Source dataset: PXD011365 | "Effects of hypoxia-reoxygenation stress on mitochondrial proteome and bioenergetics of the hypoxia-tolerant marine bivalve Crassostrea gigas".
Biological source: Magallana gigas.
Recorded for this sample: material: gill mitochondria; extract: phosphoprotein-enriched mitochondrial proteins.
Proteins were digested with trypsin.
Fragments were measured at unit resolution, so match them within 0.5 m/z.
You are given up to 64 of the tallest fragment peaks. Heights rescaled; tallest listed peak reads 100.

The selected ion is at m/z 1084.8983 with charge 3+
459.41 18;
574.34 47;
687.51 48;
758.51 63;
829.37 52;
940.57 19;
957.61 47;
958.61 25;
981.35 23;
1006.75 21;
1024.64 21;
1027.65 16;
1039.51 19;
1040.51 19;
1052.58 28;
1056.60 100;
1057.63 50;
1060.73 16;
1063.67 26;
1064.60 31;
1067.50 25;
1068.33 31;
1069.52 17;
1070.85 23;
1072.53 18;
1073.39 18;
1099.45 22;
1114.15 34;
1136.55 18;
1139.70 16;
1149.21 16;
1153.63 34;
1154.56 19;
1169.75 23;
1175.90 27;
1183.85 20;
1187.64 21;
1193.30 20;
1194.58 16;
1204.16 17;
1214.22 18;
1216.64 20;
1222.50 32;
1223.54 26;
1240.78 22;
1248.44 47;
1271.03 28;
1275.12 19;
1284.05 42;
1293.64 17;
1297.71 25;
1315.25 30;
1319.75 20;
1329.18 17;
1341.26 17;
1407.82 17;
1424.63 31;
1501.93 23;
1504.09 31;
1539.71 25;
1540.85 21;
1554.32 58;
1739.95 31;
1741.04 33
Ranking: {"NPSILVLDEATSALDAESEQIVQAALDNVVK": "near certain"}
Modifications: none
Calculated mass: 3251.6773 Da
Error: -1.3 ppm
Matched intensity: 60%
Bonds covered: 18 of 30
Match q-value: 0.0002
Neutral mass: 3251.673 Da
Order not fixed by the main ion series: N1-V6, L7-E9, A13-L14, A16-E17, S18-E19, N28-V29, V30-K31
Marked peaks:
459.41 18 y4+;
574.34 47 y5+;
687.51 48 y6+;
758.51 63 y7+;
829.37 52 y8+;
940.57 19 y9-NH3+;
957.61 47 y9+;
958.61 25 y9+ M+1;
981.35 23 b9+;
1006.75 21 ?;
1024.64 21 a10+;
1027.65 16 ?;
1039.51 19 y10-NH3+;
1040.51 19 ?;
1052.58 28 b10+;
1056.60 100 y10+;
1057.63 50 y10+ M+1;
1060.73 16 ?;
1063.67 26 ?;
1064.60 31 ?;
1067.50 25 ?;
1068.33 31 ?;
1069.52 17 ?;
1070.85 23 ?;
1072.53 18 ?;
1073.39 18 ?;
1099.45 22 b21++;
1114.15 34 ?;
1136.55 18 y22++ or b11-NH3+;
1139.70 16 b22-H2O++;
1149.21 16 ?;
1153.63 34 b11+;
1154.56 19 b11+ M+1;
1169.75 23 y11+;
1175.90 27 ?;
1183.85 20 ?;
1187.64 21 ?;
1193.30 20 ?;
1194.58 16 ?;
1204.16 17 ?;
1214.22 18 ?;
1216.64 20 ?;
1222.50 32 ?;
1223.54 26 ?;
1240.78 22 b12+;
1248.44 47 b24++;
1271.03 28 ?;
1275.12 19 ?;
1284.05 42 b25++;
1293.64 17 b13-H2O+;
1297.71 25 y12+;
1315.25 30 y25++;
1319.75 20 ?;
1329.18 17 ?;
1341.26 17 ?;
1407.82 17 b14-NH3+;
1424.63 31 b14+;
1501.93 23 ?;
1504.09 31 b29++;
1539.71 25 b15+;
1540.85 21 b15+ M+1;
1554.32 58 ?;
1739.95 31 b17+;
1741.04 33 b17+ M+1